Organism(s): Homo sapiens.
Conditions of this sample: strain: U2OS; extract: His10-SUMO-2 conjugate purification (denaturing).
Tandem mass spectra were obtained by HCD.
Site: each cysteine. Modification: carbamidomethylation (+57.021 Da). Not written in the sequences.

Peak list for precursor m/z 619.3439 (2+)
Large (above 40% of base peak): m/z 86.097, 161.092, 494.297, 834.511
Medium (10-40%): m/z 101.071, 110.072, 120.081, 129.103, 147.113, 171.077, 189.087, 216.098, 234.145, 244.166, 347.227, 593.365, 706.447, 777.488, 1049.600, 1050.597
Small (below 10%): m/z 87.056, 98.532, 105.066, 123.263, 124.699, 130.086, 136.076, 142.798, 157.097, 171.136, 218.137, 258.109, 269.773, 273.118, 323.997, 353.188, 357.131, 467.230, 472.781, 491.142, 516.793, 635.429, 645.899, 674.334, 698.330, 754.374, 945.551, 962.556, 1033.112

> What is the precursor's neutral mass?
1236.673 Da, obtained as 2 × (m/z − 1.00728).

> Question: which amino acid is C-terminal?
The residue is lysine (K).

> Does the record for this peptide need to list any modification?
Modifications to report: none.

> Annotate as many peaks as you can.
y1	147.113
y2	234.145
y3	347.227
y4	494.297
y5	593.365
y6	706.447
y7	777.488
y8	834.511
y10	1049.600
b2	189.087
y1-H2O	129.103
y1-NH3	130.086
y9-H2O++	472.781
y10-NH3++	516.793
b2-H2O	171.077
b3-H2O	258.109
a2	161.092
int SQ	216.098
int SQG	273.118
imm(L/I)	86.097
imm(Q)	101.071
imm(F)	120.081
y10 iso1	1050.597

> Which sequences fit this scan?
TSSQGALVFLSK
Posterior probability: 99%

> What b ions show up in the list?
b2.

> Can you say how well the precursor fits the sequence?
We calculate m/z 619.3430, so the error is +1.5 ppm.

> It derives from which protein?
FMR1-interacting protein NUFIP2 (NUFIP2, Q7Z417), residues 606 to 617.

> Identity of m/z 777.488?
The peak at m/z 777.488 is y7: the last 7 residues (ALVFLSK), charge 1+.